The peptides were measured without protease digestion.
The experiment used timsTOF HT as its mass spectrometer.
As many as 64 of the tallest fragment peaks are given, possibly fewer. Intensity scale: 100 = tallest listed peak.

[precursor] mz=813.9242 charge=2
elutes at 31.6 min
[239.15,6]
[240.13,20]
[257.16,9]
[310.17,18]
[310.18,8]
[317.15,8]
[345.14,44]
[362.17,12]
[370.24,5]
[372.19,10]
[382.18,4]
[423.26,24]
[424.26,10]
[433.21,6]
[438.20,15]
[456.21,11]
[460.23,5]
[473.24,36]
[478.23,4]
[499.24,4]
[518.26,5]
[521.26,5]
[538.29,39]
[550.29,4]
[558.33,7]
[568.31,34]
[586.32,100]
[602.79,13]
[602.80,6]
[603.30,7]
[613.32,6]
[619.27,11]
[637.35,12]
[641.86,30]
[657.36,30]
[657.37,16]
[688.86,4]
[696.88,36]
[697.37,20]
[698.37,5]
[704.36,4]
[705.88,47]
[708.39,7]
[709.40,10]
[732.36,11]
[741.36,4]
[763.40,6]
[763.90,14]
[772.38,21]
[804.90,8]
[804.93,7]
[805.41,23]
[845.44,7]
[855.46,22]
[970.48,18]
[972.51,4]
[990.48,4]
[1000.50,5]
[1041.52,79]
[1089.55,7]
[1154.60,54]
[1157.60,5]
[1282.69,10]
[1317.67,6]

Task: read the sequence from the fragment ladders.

Charge 2+ and m/z 813.9242 put the neutral mass of the precursor at 1625.834 Da.

y ions in order from the C-terminus, measured from water plus a proton (19.018):
y2 310.17: +291.15 = tentatively K + Y, order unknown
y3 423.26: +113.09 = L/I
y4 538.29: +115.03 = D
y5 637.35: +99.06 = V
y6 708.39: +71.04 = A
y7 855.46: +147.07 = F
y8 970.48: +115.02 = D
y9 1041.52: +71.04 = A
y10 1154.60: +113.08 = L/I
y11 1282.69: +128.09 = K
From the last y ion to the intact peptide (MH+): 344.15 = an open gap

b series from the N-terminal end, starting value H+ (1.007):
b? 345.14: +344.13 = an open gap
b? 473.24: +128.10 = K
b? 586.32: +113.08 = L/I
b? 657.36: +71.04 = A
b? 772.38: +115.02 = D
b? 990.48: +218.10 = tentatively A + F, order unknown
b? 1089.55: +99.07 = V
b? 1317.67: +228.12 = tentatively D + L/I, or E + V, order unknown
The whole peptide (MH+ - H2O) lies 291.16 above the last b ion, matching tentatively K + Y, order unknown

Sequence with mass gaps: [344.13]KLADFAVDL[291.15]. Any L could be I.

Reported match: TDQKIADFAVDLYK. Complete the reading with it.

- TDQ: calculated 344.133, observed 344.13
- YK: calculated 291.158, observed 291.15
Its calculated mass is 1625.830 Da, and the precursor gives 1625.834.

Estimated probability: 0.99
Fragment annotation:
y2	310.17
y3	423.26
y4	538.29
y5	637.35
y6	708.39
y7	855.46
y8	970.48
y9	1041.52
y10	1154.60
y11	1282.69
y11^2	641.86
y12^2	705.88
y13^2	763.40
b3	345.14
b4	473.24
b5	586.32
b6	657.36
b7	772.38
b8^2	460.23
b9	990.48
b10	1089.55
b11^2	602.79
b12	1317.67
y4-NH3	521.26
y12-H2O^2	696.88
y12-NH3^2	697.37
b4-NH3	456.21
b5-H2O	568.31
b13-NH3^2	732.36
a3	317.15
a5	558.33
p-H2O^2	804.93
p-NH3^2	805.41
internal QK	257.16
internal QKI	370.24
internal DQK	372.19
internal DFAV	433.21